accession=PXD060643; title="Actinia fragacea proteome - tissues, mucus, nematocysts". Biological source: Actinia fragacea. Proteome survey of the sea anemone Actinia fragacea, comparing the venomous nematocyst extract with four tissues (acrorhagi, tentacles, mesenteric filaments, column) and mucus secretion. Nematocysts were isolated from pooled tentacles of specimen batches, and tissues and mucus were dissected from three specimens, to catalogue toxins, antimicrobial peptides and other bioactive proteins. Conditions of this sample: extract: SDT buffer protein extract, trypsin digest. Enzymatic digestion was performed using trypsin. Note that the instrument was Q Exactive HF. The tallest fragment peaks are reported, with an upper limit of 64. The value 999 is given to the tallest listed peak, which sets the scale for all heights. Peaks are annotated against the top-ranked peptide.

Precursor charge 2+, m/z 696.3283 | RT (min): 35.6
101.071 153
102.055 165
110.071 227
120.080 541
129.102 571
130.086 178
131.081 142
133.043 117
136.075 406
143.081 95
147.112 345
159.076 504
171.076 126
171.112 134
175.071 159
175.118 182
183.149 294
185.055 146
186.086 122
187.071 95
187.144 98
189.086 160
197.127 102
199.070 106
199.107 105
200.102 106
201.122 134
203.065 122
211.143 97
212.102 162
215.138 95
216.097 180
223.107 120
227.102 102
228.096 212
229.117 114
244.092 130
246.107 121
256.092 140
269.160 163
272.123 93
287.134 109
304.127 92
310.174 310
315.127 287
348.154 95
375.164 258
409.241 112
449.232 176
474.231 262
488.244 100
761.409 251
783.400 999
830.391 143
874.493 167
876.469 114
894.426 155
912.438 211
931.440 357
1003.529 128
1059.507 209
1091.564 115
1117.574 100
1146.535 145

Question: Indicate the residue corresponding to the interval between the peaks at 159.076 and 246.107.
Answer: Taking the difference yields 87.031, in agreement with serine (S), residue mass 87.032.

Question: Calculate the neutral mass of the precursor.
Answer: 1390.642 Da. Working: subtract the proton mass 1.00728 from the m/z, then multiply by 2.

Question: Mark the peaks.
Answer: y1 +K (147.11), y2 +Y (310.17), y3 +V (409.24), y6 +PNY (783.40), y7 +E (912.44), y8 +F (1059.51), y9 +S (1146.54), b2 +TG (159.08), b3 +S (246.11), y1-H2O (129.10), y1-NH3 (130.09), y7-H2O (894.43), b3-H2O (228.10), b4-H2O (315.13), a2 (131.08), int PNY (375.16), int PNYV (474.23), Imm-E (102.06), Imm-F (120.08), Imm-Y (136.08)

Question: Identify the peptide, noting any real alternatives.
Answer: TGSSFEPNYVYK (prob. 0.99)